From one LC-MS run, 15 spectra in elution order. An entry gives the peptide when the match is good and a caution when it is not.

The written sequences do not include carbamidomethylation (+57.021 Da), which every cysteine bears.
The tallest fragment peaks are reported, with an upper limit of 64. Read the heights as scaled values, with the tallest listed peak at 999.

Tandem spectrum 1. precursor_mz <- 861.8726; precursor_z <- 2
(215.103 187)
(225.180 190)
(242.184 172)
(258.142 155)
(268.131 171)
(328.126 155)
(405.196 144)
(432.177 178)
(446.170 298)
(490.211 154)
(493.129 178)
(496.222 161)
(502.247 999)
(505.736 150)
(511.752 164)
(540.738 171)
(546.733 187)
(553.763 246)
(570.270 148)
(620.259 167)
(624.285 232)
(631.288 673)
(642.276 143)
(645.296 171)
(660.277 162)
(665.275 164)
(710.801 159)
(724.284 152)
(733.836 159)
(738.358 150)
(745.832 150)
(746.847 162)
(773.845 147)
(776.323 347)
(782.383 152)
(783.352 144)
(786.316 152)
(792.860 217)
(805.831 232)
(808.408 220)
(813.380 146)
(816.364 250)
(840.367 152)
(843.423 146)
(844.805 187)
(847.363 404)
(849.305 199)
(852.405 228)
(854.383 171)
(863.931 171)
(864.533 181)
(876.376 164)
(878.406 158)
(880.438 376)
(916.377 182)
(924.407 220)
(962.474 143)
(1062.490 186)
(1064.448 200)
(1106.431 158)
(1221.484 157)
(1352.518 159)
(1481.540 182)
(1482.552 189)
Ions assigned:
y3	405.196
y4	502.247
y5	631.288
y7	847.363
y11	1352.518
y12	1481.540
b2	242.184
b7	876.376
b9++	546.733
b10	1221.484
b12++	724.284
y2-H2O	258.142
y12 13C	1482.552
Best hit: LKECEDTSEEPEEK
Certainty: 0.90

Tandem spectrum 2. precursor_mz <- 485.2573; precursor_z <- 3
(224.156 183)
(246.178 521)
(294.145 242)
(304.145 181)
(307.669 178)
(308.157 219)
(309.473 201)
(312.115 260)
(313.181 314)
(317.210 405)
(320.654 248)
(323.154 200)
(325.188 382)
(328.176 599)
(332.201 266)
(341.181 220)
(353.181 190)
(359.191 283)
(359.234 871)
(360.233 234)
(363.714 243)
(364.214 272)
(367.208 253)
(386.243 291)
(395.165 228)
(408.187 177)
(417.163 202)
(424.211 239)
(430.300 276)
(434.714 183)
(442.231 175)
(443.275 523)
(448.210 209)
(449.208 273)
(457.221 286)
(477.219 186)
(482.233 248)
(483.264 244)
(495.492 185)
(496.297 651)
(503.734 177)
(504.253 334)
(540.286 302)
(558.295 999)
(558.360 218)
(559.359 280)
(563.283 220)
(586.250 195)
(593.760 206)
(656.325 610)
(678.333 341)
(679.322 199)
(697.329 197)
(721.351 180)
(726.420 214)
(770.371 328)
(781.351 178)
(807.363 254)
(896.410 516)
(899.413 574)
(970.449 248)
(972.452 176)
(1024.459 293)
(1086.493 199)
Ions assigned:
y2	246.178
y3	317.210
y4	430.300
y5	558.360
b8	896.410
b9	1024.459
b6-H2O	678.333
b9-H2O++	503.734
Best hit: AHTKEEAEQLAVK
Certainty: 0.90
Likely co-fragmented peptide: DGTRKPVTDAENCHLAR (4+), giving y4 496.297, b5 558.295, y5 656.325, y6 770.371, y7 899.413, y8 970.449

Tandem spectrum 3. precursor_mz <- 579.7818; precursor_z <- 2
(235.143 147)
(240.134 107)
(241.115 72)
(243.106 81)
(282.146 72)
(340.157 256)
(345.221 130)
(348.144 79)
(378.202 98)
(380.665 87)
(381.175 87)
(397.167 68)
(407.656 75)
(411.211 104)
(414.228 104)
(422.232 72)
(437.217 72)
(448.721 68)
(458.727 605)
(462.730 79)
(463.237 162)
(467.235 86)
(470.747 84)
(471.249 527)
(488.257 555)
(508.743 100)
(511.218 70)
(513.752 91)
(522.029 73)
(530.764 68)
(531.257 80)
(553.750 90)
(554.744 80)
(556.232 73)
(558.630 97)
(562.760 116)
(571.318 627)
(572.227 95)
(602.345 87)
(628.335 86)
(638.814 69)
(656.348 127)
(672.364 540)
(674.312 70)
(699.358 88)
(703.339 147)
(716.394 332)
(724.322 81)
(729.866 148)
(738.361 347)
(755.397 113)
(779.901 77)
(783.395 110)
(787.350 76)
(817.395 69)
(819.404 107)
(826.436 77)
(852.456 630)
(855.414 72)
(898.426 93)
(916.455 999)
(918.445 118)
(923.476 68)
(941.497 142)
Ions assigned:
y3	345.221
y5	571.318
y6	672.364
y7	819.404
y8	916.455
y8++	458.727
b2	243.106
b3	340.157
y7-CH4SO	755.397
y8-CH4SO	852.456
y8-H2O	898.426
y9-H2O++	513.752
Best hit: NQPM[Oxidation]TPEAVR
Certainty: 0.99

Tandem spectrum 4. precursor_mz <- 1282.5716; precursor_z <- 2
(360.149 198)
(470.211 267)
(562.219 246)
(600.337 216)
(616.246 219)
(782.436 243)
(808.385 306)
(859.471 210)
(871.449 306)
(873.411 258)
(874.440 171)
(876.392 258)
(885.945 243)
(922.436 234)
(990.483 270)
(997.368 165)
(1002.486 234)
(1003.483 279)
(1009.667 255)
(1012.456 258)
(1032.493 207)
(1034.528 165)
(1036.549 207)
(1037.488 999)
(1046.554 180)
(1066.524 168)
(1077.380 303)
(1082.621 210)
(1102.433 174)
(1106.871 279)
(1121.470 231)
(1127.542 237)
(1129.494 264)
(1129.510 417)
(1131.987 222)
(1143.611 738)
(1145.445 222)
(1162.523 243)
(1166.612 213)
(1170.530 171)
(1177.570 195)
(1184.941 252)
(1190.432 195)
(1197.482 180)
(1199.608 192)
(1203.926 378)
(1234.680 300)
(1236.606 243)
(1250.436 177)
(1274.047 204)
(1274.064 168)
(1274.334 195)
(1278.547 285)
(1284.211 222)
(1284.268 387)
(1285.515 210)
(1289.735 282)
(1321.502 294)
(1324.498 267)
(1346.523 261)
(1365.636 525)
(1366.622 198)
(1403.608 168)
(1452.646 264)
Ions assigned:
y5	600.337
y19++	1037.488
b6	562.219
y21-H2O++	1129.510
b14-H2O	1346.523
p-NH3++	1274.064
Best hit: SNSSDAPGEESSSETEKEIPVEQK
Certainty: 0.60

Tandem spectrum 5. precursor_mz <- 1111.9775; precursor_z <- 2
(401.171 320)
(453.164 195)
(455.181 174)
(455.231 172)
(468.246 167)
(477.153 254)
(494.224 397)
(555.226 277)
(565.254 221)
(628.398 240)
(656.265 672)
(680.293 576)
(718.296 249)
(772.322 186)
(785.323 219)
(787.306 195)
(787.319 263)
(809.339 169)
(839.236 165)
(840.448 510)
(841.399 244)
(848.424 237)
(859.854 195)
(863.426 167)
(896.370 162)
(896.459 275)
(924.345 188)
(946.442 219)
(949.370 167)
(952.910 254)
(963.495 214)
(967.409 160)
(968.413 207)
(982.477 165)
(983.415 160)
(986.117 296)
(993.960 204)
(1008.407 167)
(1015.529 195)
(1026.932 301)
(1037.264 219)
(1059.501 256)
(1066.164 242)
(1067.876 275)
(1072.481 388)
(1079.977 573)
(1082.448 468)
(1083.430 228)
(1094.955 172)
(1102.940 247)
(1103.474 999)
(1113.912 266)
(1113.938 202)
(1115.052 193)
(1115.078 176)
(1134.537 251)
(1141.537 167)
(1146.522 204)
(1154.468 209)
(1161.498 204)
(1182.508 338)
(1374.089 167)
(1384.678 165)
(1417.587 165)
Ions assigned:
y4	555.226
y5	656.265
y6	785.323
y10	1141.537
y14++	772.322
y19++	1026.932
b7	680.293
b8	809.339
b9	896.370
b10	967.409
b11	1082.448
y8-NH3	968.413
p-CH4SO++	1079.977
p-NH3++	1103.474
Best hit: GLGHEADESADVGTVETTM[Oxidation]CK
Certainty: 0.90

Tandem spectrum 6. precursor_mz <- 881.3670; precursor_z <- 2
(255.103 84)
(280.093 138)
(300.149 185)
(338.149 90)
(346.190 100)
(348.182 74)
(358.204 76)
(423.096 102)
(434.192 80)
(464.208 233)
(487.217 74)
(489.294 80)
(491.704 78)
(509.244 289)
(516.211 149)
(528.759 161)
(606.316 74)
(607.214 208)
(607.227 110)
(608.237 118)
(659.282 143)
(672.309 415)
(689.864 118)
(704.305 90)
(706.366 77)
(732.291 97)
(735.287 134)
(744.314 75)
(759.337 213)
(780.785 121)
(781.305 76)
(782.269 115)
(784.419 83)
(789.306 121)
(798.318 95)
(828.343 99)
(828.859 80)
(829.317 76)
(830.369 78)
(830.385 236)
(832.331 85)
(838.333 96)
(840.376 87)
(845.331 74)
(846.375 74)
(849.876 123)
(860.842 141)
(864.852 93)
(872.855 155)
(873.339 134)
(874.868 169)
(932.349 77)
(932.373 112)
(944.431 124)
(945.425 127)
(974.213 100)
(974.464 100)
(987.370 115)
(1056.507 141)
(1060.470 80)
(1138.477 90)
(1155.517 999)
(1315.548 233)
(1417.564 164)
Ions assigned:
y3	346.190
y4	509.244
y5	672.309
y6	759.337
y7	830.385
y8	944.431
y10	1155.517
y11	1315.548
y13++	789.306
b3	300.149
b5	607.227
b8	932.349
y8-NH3++	464.208
y10-NH3	1138.477
y13-NH3++	780.785
p-NH3++	872.855
DM[Oxidation]C internal	423.096
Best hit: AIDM[Oxidation]CPNNASYYGNR
Certainty: 0.99

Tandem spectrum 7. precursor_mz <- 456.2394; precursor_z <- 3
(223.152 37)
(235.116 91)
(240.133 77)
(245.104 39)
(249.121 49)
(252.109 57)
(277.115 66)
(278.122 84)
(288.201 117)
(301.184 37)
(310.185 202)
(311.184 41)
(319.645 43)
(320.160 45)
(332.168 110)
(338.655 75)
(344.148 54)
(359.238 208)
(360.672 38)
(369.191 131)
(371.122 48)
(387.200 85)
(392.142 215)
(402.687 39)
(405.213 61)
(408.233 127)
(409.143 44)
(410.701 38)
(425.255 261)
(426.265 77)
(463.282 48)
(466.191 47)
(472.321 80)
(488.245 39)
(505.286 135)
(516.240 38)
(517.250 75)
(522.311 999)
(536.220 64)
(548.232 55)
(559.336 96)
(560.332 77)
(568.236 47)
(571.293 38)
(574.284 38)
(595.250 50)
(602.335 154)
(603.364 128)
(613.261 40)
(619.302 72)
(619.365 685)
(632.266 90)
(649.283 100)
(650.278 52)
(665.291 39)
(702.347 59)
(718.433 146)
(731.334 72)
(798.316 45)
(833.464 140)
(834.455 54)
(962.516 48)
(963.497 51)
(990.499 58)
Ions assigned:
y2	288.201
y3	425.255
y4	522.311
y5	619.365
y5++	310.185
y6	718.433
y7	833.464
y8	962.516
b3	405.213
b5	649.283
y3-NH3	408.233
y4-NH3	505.286
y5-NH3	602.335
b2-H2O	240.133
b3-H2O	387.200
b4-H2O	516.240
b5-NH3	632.266
b6-NH3	731.334
PH internal	235.116
FE-CO internal	249.121
FE internal	277.115
PPH internal	332.168
FED internal	392.142
Best hit: EKFEDVPPHIR
Certainty: 0.99

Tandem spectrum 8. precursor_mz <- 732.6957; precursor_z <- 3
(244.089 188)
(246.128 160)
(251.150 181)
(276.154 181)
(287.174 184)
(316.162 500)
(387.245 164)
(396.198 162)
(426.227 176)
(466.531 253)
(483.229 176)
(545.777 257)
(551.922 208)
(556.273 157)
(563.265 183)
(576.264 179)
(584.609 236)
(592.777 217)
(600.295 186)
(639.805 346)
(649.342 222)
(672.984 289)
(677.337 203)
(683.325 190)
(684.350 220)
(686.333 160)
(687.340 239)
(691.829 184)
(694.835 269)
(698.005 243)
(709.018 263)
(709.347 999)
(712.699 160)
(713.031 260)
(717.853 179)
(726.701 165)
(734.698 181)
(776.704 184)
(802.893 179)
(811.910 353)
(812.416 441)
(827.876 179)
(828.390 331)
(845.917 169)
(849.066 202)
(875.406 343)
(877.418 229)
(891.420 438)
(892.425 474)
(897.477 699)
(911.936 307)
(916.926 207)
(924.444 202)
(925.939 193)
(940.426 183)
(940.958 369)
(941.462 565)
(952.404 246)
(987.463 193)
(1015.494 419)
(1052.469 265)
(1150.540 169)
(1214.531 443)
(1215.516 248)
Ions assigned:
y2	276.154
y5	649.342
y10++	600.295
y15++	891.420
y16++	940.958
y18+++	709.018
b3	316.162
y12-H2O++	709.347
y14-NH3++	802.893
b12-H2O++	639.805
y16++ 13C	941.462
Best hit: APFVCSVVHEGLHNHHVEK
Certainty: 0.90

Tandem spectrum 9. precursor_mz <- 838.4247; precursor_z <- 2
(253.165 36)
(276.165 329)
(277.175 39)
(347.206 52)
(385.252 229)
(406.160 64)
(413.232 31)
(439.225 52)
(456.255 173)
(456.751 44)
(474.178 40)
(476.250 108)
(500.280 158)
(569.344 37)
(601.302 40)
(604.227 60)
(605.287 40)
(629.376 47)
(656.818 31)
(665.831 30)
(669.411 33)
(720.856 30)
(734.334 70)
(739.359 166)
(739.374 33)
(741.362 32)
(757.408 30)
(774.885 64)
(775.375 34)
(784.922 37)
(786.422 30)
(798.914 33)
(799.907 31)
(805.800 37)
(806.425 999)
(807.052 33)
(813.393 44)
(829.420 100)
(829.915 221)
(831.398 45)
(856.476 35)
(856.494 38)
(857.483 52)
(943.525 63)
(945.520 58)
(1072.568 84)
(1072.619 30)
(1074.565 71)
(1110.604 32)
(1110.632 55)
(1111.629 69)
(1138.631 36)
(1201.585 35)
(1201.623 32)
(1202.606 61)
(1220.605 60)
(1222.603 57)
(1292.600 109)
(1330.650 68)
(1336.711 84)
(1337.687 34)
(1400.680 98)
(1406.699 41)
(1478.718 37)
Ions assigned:
y2	276.165
y10	1220.605
b4	456.255
b5	569.344
b10	1138.631
b12	1400.680
y10-H2O	1202.606
b2-NH3	253.165
b4-NH3	439.225
a10	1110.632
p-CH4SO++	806.425
p-H2O++	829.420
p-NH3++	829.915
a10 13C	1111.629
Best hit: IRADIVENQVM[Oxidation]DTR
Certainty: 0.90
Likely co-fragmented peptide: KAFEEESVEKDIPR (2+), giving b3 347.206, b4 476.250, y4 500.280, b6 734.334, y7 856.494, y8 943.525, y9 1072.568, b11 1292.600, y11 1330.650

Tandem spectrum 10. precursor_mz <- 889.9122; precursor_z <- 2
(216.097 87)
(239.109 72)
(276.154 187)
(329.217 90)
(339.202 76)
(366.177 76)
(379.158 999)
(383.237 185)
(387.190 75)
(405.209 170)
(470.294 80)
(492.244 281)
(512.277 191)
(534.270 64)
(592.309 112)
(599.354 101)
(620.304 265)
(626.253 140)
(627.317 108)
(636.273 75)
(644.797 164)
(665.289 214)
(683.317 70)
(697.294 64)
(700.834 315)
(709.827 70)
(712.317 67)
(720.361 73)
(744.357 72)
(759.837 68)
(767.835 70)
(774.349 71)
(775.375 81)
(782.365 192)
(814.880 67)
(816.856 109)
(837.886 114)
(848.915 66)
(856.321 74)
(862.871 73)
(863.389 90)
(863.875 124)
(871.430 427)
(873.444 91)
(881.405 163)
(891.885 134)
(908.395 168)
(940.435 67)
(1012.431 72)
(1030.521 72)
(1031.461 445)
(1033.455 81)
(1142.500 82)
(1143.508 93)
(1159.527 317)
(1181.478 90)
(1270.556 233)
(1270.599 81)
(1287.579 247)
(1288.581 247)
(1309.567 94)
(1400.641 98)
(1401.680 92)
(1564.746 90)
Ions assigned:
y2	276.154
y5	665.289
y9	1181.478
b5	470.294
y3-NH3	387.190
b4-H2O	339.202
p-NH3++	881.405
Best hit: AITALQDQCLNM[Oxidation]QEK
Certainty: 0.90

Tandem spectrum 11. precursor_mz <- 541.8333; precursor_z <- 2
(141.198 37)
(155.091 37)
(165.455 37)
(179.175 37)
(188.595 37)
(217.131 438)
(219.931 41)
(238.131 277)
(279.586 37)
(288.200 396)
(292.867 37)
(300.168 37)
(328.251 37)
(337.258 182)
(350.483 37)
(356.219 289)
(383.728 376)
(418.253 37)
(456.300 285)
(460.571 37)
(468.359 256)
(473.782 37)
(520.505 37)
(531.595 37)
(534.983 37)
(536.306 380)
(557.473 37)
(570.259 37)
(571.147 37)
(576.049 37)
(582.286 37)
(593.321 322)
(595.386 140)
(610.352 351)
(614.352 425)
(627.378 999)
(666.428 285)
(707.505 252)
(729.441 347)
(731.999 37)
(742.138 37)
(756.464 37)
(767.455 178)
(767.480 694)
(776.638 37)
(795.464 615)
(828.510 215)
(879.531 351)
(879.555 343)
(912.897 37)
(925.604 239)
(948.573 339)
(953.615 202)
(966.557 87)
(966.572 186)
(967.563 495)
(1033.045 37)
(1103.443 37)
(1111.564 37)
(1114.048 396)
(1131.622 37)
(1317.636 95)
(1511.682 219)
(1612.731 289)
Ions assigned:
y2	288.200
y5	627.378
b6	666.428
b7	795.464
y5-NH3	610.352
y6-NH3++	383.728
y7-NH3	879.531
y8-NH3	966.572
b5-NH3	536.306
Best hit: VSLRPLELR
Certainty: 0.80

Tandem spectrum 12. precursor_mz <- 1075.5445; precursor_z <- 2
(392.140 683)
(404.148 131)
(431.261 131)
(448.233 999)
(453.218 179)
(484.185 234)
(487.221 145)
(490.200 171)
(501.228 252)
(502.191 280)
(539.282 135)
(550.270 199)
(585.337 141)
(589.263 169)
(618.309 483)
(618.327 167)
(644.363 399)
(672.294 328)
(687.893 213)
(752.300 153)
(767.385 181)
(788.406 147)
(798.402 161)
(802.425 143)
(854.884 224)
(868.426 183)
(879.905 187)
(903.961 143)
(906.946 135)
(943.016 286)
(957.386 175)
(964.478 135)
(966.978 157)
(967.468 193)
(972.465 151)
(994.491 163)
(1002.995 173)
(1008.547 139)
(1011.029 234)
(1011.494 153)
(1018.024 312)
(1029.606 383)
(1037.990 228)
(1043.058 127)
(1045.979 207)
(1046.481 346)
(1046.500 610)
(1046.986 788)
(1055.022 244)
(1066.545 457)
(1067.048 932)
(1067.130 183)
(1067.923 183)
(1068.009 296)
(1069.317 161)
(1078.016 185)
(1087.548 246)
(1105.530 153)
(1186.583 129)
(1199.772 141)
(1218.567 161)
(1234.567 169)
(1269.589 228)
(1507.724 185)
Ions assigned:
y4	448.233
y6	644.363
y9	1029.606
y17++	1018.024
b3	392.140
b5	618.309
b16++	966.978
b4-H2O	487.221
p-H2O++	1066.545
p-NH3++	1067.048
Best hit: DFELLCLDDTRKPVTEAK
Certainty: 0.90

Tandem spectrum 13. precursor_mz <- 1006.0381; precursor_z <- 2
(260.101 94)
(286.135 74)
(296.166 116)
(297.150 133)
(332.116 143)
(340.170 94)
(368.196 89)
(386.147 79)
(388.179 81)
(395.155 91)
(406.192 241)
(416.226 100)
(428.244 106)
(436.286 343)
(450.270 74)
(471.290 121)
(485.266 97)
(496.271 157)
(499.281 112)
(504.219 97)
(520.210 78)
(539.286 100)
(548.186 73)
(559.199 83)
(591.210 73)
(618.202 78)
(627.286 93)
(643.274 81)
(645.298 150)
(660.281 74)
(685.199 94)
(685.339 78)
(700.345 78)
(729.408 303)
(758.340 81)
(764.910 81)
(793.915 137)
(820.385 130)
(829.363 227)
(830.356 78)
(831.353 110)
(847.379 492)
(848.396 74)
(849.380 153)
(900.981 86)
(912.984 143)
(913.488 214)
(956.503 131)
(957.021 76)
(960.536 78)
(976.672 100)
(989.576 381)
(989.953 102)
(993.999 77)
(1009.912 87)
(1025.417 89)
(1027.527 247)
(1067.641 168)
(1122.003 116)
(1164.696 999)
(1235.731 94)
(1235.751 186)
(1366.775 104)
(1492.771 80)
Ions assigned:
y4	406.192
y7	729.408
y10	1067.641
y11	1164.696
y12	1235.731
y13	1366.775
y17++	912.984
y18++	956.503
b4	428.244
b5	485.266
b6	645.298
b8	847.379
y4-H2O	388.179
b6-H2O	627.286
b7-H2O	758.340
b8-H2O	829.363
b8-NH3	830.356
PLLGD internal	496.271
y17++ 13C	913.488
Best hit: VSIQGCMAPPIKPLLGDSK
Certainty: 0.99

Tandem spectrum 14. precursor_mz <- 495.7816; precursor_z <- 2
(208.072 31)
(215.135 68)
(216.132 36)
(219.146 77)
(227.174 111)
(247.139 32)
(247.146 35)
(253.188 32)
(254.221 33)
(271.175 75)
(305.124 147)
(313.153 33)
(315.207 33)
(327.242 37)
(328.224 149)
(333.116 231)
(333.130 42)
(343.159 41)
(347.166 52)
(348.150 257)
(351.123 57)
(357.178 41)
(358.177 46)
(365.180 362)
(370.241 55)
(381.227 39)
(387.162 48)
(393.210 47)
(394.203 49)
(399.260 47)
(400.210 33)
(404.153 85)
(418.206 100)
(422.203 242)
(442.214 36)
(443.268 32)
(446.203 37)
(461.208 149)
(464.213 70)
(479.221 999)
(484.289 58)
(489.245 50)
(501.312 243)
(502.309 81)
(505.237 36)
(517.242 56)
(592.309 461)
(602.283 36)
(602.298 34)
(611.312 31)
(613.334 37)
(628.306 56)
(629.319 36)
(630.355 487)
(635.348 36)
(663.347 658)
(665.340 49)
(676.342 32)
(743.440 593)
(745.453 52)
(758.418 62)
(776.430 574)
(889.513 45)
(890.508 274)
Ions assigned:
y6	663.347
y7	776.430
y8	889.513
b2	215.135
b3	328.224
b6	630.355
y7-H2O	758.418
Best hit: TLLNSTVSR
Certainty: 0.90

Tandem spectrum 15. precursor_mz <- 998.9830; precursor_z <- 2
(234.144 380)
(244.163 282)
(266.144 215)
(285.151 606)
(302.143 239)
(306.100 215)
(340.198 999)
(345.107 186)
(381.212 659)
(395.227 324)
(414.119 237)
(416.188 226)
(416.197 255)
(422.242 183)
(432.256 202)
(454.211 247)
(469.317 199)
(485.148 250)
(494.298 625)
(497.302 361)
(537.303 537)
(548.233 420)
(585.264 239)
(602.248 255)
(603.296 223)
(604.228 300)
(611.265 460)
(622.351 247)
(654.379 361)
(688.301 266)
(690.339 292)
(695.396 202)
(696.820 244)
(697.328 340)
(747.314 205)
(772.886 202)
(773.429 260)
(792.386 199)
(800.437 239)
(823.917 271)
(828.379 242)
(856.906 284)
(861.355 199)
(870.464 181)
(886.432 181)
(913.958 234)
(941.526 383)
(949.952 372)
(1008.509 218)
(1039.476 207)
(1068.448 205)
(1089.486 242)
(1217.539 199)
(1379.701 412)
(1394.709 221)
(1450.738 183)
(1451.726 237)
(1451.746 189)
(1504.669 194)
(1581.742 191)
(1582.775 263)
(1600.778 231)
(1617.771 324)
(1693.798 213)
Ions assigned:
y2	234.144
y3	381.212
y4	494.298
y5	622.351
y8	1008.509
y12	1379.701
y12++	690.339
y13	1450.738
y14	1581.742
y15++	856.906
b3	285.151
b4	416.197
b7	747.314
b9	861.355
b13++	688.301
y13 13C	1451.746
Best hit: VANMMAEGGKEWAQIFSK
Certainty: 0.99

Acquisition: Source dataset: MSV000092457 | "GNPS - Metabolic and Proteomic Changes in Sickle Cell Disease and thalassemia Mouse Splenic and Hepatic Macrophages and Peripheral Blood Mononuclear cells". The sample was prepared from Mus musculus. The sample: material: spleen macrophages; health: beta-thalassemia; genotype: Hbbth3/+ (heterozygous beta1/beta2 globin deletion). Protein digestion was performed with trypsin. Spectra from timsTOF Pro 2.